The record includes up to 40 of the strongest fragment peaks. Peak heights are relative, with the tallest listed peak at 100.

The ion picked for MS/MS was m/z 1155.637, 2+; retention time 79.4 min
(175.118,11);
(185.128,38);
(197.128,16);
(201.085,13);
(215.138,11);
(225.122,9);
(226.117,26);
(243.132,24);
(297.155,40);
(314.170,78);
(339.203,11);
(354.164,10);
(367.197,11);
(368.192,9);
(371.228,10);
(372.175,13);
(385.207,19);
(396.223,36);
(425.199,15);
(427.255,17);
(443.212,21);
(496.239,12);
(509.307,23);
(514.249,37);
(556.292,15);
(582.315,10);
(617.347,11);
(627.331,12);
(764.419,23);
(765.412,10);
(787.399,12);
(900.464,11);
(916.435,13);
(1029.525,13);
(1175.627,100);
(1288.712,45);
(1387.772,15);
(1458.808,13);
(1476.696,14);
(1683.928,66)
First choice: AIEIEAPQAVLPNSIFEVEIK
Conf.: 99%
Modified residues: none
Calculated mass: 2309.2519 Da
Intensity explained: 76%
From protein: Cytochrome f (petA, A0T0C9)
Protein positions: 60-80
Taxon: Phaeodactylum tricornutum
Observed mass: 2309.259 Da
Order taken from the database: A1-I2, P7-Q8, P12-I15, E17-K21
Matched peaks: b2 at 185.128 | int EA at 201.085 | int IE-CO at 215.138 | int IE-H2O at 225.122 | int PQ at 226.117 | int IE at 243.132 | int APQ at 297.155 | b3 at 314.170 | int EIE-H2O at 354.164 | int APQA at 368.192 | y3-H2O at 371.228 | int EIE at 372.175 | int PQAV at 396.223 | b4 at 427.255 | int EIEA at 443.212 | int PQAVL at 509.307 | b5 at 556.292 | y5 at 617.347 | b6 at 627.331 | y6 at 764.419 | y10 at 1175.627 | y11 at 1288.712 | y12 at 1387.772 | y13 at 1458.808 | y15 at 1683.928

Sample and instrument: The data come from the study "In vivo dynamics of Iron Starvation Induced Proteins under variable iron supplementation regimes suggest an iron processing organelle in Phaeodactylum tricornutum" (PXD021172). The sample was obtained from Phaeodactylum tricornutum. The sample: material: cells. Proteolysis: trypsin. Recorded on Q Exactive Plus.